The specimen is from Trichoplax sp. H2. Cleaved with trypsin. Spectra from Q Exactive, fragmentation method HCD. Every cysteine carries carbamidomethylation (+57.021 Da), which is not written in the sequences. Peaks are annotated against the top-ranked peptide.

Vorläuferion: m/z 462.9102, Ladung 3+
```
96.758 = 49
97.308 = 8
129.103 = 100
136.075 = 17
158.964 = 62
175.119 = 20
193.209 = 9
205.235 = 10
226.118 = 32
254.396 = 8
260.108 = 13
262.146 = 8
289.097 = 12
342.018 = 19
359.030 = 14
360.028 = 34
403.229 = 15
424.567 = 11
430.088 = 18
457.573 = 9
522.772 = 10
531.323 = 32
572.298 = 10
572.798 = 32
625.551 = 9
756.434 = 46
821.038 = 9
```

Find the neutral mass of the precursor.
1385.709 Da. Working: subtract the proton mass 1.00728 from the m/z, then multiply by 3.

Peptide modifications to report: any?
No, none to report.

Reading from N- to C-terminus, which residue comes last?
Arginine (R).

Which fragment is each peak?
y1: 175.119
b2-H2O: 226.118
y3: 403.229
y10 3+: 424.567
y4: 531.323
y9 2+: 572.298
y6: 756.434

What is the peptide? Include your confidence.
{"DKVCQPQKVER": "firm, 98%"}